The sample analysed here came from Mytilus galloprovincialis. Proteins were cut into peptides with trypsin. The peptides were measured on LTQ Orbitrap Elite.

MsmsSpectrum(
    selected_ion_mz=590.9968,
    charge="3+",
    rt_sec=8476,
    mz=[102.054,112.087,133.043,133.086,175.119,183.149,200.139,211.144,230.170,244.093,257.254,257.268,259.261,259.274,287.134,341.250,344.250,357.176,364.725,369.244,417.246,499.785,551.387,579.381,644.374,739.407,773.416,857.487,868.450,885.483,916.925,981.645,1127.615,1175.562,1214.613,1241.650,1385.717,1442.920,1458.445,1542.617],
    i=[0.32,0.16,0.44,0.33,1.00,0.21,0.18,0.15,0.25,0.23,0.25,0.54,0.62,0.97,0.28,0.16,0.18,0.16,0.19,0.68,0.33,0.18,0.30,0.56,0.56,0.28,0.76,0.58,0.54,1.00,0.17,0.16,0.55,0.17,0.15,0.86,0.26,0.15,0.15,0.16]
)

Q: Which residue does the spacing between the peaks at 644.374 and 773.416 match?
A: Measured gap 129.042 versus residue mass 129.043: a match to glutamate (E).

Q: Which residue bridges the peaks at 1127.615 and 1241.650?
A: The match is asparagine (N): gap 114.035, residue mass 114.043.

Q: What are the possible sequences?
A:
1) (tmt)-RPLC(cam)EIENLLER (prob. 99%)

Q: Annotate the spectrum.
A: {"102.054": "E immonium", "112.087": "R-NH3 immonium", "133.043": "C(cam) immonium", "175.119": "y1", "183.149": "internal PL-CO", "211.144": "internal PL", "230.170": "tag ion", "244.093": "internal EN", "287.134": "y2-NH3", "357.176": "internal IEN", "417.246": "y3", "499.785": "b6²⁺", "579.381": "b3-NH3", "644.374": "y5", "739.407": "b4-NH3", "773.416": "y6", "857.487": "a5", "868.450": "b5-NH3", "885.483": "b5", "1127.615": "b7", "1175.562": "y9", "1241.650": "b8", "1385.717": "y11"}